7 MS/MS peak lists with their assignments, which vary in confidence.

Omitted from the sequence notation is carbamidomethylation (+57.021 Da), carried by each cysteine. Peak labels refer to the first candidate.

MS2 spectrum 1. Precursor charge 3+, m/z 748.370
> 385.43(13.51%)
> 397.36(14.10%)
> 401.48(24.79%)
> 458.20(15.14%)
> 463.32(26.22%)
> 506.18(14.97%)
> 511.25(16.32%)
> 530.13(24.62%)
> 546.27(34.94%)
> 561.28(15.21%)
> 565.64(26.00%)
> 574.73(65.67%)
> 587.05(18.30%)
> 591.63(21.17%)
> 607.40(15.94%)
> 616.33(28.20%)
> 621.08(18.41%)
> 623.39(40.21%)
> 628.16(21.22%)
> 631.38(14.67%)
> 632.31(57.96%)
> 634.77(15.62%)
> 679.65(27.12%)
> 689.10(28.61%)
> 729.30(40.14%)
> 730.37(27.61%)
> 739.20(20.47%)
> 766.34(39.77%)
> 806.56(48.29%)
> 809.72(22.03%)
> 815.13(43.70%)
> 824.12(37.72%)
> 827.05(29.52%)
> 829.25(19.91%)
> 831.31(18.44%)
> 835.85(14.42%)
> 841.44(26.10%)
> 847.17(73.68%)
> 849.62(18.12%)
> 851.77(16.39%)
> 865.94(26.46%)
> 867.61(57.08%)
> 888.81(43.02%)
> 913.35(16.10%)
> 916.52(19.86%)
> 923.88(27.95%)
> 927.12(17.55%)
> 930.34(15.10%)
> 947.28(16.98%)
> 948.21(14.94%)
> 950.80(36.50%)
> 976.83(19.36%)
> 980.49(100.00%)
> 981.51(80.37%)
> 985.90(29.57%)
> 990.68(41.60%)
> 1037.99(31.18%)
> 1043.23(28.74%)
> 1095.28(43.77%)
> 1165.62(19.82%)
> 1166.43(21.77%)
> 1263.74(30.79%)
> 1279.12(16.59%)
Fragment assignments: 397.36: b4, 574.73: b11²⁺, 623.39: y6, 849.62: b8-H2O, 867.61: b8, 947.28: b18-H3PO4²⁺, 980.49: b9, 990.68: b19-H3PO4²⁺, 1095.28: y9, 1165.62: y11-H3PO4, 1166.43: y10, 1263.74: y11
Top hit: GLLLTQLQLPAT[Phospho]YQEGPSSF (70%); else GLLLTQLQLPATY[Phospho]QEGPSSF (15%); else none of these (15%)

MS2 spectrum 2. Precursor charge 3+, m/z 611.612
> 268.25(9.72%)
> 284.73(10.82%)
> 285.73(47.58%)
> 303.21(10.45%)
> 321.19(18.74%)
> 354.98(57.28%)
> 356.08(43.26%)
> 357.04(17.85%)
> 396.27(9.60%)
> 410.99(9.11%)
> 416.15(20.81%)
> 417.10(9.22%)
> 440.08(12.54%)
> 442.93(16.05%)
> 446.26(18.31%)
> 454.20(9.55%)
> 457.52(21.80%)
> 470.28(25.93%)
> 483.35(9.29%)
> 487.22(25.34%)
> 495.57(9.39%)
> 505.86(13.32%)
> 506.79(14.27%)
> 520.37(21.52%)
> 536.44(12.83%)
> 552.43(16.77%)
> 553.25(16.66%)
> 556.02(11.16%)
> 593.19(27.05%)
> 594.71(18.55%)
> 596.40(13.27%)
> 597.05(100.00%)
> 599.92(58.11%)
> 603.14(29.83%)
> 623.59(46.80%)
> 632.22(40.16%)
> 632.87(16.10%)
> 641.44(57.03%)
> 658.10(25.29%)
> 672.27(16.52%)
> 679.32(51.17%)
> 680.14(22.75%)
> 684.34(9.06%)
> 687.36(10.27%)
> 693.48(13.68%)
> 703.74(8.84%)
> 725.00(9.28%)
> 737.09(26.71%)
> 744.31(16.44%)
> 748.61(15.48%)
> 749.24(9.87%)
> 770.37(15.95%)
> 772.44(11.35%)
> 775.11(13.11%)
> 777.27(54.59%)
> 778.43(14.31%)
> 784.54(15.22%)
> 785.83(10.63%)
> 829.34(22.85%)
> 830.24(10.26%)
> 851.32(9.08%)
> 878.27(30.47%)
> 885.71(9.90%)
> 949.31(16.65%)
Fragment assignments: 285.73: y5²⁺, 303.21: y2, 416.15: y3, 442.93: y8²⁺, 483.35: b9-H3PO4²⁺, 593.19: b4, 597.05: b10²⁺, 632.22: b11²⁺, 641.44: y6, 679.32: b6-H3PO4, 680.14: b6-H3PO4 isotope, 749.24: a6, 770.37: y7, 777.27: b6, 778.43: b6 isotope, 878.27: b7, 949.31: b8
Top hit: FS[Phospho]YDALTANEAPGLQR (90%); else FSY[Phospho]DALTANEAPGLQR (5%)
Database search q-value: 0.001

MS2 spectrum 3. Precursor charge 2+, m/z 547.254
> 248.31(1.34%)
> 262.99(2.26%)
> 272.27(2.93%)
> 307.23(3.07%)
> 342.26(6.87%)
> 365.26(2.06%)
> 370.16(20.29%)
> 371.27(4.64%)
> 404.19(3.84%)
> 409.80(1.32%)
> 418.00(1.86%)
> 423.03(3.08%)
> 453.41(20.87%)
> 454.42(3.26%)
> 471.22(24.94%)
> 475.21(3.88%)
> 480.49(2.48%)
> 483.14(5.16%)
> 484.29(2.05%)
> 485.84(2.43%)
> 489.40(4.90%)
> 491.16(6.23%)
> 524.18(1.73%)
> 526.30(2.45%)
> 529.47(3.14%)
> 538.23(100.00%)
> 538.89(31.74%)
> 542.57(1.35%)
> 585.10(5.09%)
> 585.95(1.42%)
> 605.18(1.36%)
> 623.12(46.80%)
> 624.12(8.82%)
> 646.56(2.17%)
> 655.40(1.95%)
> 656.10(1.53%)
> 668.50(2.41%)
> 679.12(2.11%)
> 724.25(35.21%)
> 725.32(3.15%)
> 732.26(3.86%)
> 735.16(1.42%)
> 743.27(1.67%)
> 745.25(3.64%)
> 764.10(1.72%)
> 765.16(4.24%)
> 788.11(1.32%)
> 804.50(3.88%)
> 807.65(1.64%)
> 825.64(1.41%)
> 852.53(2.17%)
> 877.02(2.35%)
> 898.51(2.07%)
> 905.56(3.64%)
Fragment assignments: 272.27: y2, 370.16: b5, 371.27: b5 isotope, 453.41: y9-H2O²⁺ or b6-H2O, 471.22: b6, 526.30: y4, 538.23: parent-H2O²⁺, 623.12: y5, 624.12: y5 isotope, 724.25: y6, 725.32: y6 isotope
Top hit: GLAGATPSS[Phospho]PR (85%); else GLAGATPS[Phospho]SPR (15%)
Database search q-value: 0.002

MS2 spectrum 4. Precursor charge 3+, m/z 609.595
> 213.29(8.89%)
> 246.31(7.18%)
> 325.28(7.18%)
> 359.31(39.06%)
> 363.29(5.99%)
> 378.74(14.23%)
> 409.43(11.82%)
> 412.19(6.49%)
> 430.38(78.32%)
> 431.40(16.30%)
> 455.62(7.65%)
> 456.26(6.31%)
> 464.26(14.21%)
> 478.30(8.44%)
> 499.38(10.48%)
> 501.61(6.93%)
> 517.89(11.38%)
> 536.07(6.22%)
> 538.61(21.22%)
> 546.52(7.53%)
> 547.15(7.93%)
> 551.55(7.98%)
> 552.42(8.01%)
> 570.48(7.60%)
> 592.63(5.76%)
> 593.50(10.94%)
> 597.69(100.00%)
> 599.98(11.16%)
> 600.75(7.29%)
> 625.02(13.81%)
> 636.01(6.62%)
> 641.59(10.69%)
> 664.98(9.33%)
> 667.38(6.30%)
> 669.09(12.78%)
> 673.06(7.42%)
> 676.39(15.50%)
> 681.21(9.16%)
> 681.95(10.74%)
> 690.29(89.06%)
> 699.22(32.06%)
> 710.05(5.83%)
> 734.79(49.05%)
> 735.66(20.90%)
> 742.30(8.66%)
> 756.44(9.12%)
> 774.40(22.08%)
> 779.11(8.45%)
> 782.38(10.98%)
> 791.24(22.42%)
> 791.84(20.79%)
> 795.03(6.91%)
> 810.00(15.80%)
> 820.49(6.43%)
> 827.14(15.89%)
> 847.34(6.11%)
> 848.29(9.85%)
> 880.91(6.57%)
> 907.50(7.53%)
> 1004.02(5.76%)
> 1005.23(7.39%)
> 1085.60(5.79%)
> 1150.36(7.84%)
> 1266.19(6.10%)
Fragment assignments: 246.31: y2, 359.31: y3, 378.74: y8-H2O²⁺, 430.38: y4, 431.40: y4 isotope, 597.69: y12-H2O²⁺ or y12-NH3²⁺, 690.29: b13-H2O²⁺, 699.22: b13²⁺, 734.79: b14²⁺, 742.30: b7-H3PO4 or b15-H3PO4²⁺, 756.44: y8-H2O, 774.40: y8, 782.38: b15-H2O²⁺, 791.24: b15²⁺, 827.14: b16²⁺
Top hit: LYDS[Phospho]GGS[Phospho]NVGSSIALAR (25%); else LYDSGGS[Phospho]NVGS[Phospho]SIALAR (20%); else LYDS[Phospho]GGSNVGS[Phospho]SIALAR (15%); else LYDSGGS[Phospho]NVGSS[Phospho]IALAR (15%); else none of these (25%)

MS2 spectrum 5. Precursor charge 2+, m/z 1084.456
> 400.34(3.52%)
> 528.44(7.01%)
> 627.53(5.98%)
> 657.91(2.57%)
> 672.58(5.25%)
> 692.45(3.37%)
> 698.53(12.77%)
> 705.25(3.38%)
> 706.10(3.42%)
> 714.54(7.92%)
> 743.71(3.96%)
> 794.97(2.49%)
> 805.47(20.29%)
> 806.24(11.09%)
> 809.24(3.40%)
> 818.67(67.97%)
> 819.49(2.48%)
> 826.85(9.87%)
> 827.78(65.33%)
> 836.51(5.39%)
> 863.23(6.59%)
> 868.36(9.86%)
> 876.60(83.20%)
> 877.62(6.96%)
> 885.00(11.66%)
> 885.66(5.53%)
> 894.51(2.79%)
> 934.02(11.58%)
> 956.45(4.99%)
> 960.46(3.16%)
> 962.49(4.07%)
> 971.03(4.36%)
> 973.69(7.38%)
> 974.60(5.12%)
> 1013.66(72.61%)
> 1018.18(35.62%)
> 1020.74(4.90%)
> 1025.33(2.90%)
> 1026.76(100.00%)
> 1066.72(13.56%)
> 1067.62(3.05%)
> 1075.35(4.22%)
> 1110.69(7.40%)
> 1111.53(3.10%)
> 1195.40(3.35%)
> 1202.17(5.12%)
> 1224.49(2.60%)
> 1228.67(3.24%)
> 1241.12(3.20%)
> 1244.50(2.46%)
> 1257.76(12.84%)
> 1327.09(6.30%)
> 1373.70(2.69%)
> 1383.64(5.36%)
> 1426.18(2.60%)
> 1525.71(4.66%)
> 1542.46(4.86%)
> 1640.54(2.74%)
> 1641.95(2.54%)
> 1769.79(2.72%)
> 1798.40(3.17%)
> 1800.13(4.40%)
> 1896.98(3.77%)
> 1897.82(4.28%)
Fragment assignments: 400.34: y3, 528.44: y4, 627.53: y5, 698.53: y6, 714.54: y12-H3PO4²⁺, 827.78: y14-H3PO4²⁺ or y13²⁺, 876.60: y14²⁺, 885.00: y15-H3PO4²⁺ or b15²⁺, 934.02: y15²⁺, 960.46: b9-H3PO4, 971.03: y17-H3PO4²⁺, 973.69: y8, 974.60: y8 isotope, 1110.69: y9, 1111.53: y9 isotope, 1195.40: b10, 1244.50: b11-H3PO4, 1257.76: y10, 1525.71: y12, 1896.98: b16, 1897.82: b16 isotope
Top hit: [Acetyl]-SGDDPET[Phospho]SFHFQAVQQPR (50%); else [Acetyl]-SGDDPETS[Phospho]FHFQAVQQPR (40%); else [Acetyl]-S[Phospho]GDDPETSFHFQAVQQPR (10%)

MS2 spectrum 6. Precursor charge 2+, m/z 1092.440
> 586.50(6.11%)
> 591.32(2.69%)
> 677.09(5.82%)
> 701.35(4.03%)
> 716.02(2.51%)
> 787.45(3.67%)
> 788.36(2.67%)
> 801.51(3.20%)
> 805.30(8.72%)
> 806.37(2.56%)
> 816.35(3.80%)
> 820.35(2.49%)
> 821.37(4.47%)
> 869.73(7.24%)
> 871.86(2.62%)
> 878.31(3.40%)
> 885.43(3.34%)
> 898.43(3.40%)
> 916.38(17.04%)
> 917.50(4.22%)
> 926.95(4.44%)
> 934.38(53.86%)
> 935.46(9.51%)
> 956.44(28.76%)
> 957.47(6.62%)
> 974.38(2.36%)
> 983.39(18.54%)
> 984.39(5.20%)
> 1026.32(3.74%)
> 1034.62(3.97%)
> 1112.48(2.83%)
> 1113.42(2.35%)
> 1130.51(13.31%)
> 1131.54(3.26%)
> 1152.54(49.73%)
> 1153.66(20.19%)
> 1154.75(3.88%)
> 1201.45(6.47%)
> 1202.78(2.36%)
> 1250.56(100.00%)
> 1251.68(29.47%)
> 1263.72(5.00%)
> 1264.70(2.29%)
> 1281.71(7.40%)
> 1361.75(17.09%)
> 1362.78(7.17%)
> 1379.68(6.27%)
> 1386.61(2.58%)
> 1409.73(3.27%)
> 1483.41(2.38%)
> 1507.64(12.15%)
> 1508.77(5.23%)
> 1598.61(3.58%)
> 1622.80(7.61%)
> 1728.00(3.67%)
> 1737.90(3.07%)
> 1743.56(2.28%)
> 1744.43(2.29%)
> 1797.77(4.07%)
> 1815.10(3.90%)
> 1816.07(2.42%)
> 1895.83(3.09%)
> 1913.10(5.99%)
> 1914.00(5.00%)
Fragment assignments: 586.50: y5, 701.35: y6, 787.45: b8-H2O, 805.30: b8, 806.37: b8 isotope, 816.35: y7, 820.35: y16-H3PO4²⁺, 885.43: y8-H3PO4, 916.38: b9-H2O, 917.50: b9-H2O isotope, 926.95: y17²⁺, 934.38: b9, 935.46: b9 isotope, 956.44: y9-H3PO4, 957.47: y9-H3PO4 isotope, 983.39: y8, 984.39: y8 isotope, 1112.48: b11-H2O, 1113.42: b11-H2O isotope, 1130.51: b11, 1131.54: b11 isotope, 1152.54: y11-H3PO4, 1201.45: b12, 1250.56: y11, 1251.68: y11 isotope, 1281.71: y12-H3PO4, 1361.75: y12-H2O, 1362.78: y12-H2O isotope, 1379.68: y12, 1409.73: y14-H3PO4, 1483.41: b14, 1507.64: y14, 1508.77: y14 isotope, 1598.61: b15, 1622.80: y15, 1743.56: b17-H3PO4, 1744.43: b17-H3PO4 isotope, 1895.83: b18-NH3
Top hit: AFIDDDGAEPVAS[Phospho]DDENAPR (99%)
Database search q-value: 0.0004

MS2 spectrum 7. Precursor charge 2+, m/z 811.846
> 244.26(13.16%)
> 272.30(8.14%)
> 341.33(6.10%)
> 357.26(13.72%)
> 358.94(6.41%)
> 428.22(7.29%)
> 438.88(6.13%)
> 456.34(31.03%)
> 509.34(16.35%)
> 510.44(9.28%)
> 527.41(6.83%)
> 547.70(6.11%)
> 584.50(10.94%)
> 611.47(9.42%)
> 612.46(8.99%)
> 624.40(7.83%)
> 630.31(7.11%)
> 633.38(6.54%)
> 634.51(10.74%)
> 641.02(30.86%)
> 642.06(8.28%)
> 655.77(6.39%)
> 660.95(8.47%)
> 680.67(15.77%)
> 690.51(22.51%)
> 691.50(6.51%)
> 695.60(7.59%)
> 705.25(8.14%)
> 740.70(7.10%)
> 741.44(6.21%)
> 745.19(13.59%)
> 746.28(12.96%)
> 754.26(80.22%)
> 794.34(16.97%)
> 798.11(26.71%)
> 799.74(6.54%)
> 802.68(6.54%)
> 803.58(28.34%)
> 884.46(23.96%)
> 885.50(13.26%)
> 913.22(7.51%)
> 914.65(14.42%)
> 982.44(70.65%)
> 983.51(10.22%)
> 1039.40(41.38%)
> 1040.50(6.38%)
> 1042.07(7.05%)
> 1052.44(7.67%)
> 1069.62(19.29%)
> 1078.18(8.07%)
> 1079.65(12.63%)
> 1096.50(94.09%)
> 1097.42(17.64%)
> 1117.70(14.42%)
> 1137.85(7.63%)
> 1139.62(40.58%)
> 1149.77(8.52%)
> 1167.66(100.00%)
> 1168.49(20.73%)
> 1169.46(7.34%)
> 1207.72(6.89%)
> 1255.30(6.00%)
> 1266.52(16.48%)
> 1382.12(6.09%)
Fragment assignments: 244.26: b2, 272.30: y2, 341.33: y3-H3PO4, 357.26: b3, 428.22: a4, 456.34: b4, 509.34: b5-H2O, 527.41: b5, 584.50: b6 or y11²⁺, 624.40: b7-NH3, 690.51: y6-H3PO4 or y13²⁺, 754.26: y14²⁺, 884.46: y8-H3PO4, 982.44: y8, 983.51: y8 isotope, 1039.40: y9, 1040.50: y9 isotope, 1052.44: b11-NH3, 1069.62: b11 or y11-H3PO4, 1096.50: y10, 1097.42: y10 isotope, 1167.66: y11, 1266.52: y12
Top hit: DQLVAGGPPSM[Oxidation]DS[Phospho]PR (80%); else DQLVAGGPPS[Phospho]M[Oxidation]DSPR (20%)

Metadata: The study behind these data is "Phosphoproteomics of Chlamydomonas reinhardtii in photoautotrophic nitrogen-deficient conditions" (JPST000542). Proteins were subjected to digestion with trypsin. Instrument | LTQ Orbitrap. MS2 resolution: low (0.5 m/z tolerance).